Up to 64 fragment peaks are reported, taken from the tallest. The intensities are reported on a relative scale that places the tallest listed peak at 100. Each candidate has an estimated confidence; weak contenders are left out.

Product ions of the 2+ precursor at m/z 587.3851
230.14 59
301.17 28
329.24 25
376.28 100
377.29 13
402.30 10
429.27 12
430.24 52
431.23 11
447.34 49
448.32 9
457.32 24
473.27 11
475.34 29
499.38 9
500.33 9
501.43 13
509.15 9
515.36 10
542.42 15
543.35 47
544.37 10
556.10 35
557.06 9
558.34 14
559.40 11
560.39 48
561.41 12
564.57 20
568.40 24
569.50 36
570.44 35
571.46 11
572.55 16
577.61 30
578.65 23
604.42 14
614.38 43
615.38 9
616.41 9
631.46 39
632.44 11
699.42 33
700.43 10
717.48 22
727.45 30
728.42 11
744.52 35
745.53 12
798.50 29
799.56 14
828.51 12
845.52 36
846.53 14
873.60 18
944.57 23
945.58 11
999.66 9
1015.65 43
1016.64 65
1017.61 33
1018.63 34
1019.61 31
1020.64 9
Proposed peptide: [TMT6plex]-AELAIAK[TMT6plex]
Conf.: 0.99
Could also be: -
Modified residues: a TMT 6/10/11-plex tag on the N-terminus and a TMT 6/10/11-plex tag on K7
Molecular formula: C48[13C]8H98N10[15N]2O14
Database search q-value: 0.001
Precursor neutral mass: 1172.756 Da
Residues whose order the peaks leave open: none
Annotated peaks: y1 = 376.28; b2 = 430.24; y2 = 447.34; y3 = 560.39; b3 = 543.35; b4 = 614.38; y4 = 631.46; y5 = 744.52; b5 = 727.45; b6 = 798.50; b1 = 301.17; y6 = 873.60; y3-18 = 542.42; b6+i = 799.56; y1+i = 377.29; y3+i = 561.41; y5+i = 745.53; y2-18 = 429.27; b5+i = 728.42; b2+i = 431.23; y4+i = 632.44; a3 = 515.36; b3+i = 544.37; a2 = 402.30; y2+i = 448.32; b4+i = 615.38

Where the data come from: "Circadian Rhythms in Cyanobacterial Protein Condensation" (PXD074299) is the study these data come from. The specimen is from Synechococcus elongatus PCC 7942 = FACHB-805. Experimental condition: strain: PCC 7942; time: dusk; extract: soluble supernatant fraction. The proteins were cleaved with trypsin. Fragment spectra were generated by CID and measured on Orbitrap Fusion Lumos. Fragment tolerance: 0.5 m/z.